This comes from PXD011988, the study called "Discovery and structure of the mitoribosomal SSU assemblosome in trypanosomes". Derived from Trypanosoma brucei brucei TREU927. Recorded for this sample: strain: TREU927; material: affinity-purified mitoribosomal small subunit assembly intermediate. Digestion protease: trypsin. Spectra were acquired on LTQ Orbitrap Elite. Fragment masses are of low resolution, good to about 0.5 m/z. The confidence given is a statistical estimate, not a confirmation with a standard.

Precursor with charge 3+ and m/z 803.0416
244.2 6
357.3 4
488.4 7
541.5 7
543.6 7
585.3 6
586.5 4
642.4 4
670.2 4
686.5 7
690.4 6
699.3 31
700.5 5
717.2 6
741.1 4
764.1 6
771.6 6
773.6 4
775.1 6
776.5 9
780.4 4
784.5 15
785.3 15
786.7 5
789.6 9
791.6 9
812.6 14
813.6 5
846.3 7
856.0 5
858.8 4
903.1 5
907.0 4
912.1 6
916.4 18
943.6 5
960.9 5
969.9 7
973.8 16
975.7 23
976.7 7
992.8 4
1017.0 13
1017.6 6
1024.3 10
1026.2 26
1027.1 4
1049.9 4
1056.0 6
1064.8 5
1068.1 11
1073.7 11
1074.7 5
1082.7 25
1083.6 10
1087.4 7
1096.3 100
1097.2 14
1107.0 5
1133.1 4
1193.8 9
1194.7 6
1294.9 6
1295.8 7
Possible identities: {"SEGSTDN[Deamidated]GHQVTSMYLNDLLPK": 0.80, "SEGSTDNGHQ[Deamidated]VTSMYLNDLLPK": 0.05, "none of these": 0.15}
Protein: Uncharacterized protein (Tb10.406.0510, Q389T7)
Protein positions: 236-257
Neutral mass: 2406.103 Da
Annotated peaks for the first candidate:
mz,ion
244.2,y2
357.3,y3
699.3,y6
700.5,y6 13C
789.6,b15-H2O 2+
812.6,y7
813.6,y7 13C
858.8,y15 2+
912.1,b17 2+
916.4,y16 2+
973.8,y17 2+
975.7,y8
976.7,y8 13C
1017.0,b19-H2O 2+
1024.3,y18 2+
1026.2,b19 2+
1073.7,b20-H2O 2+
1082.7,b20 2+
1096.3,y20 2+
1193.8,y10
1194.7,y10 13C
1294.9,y11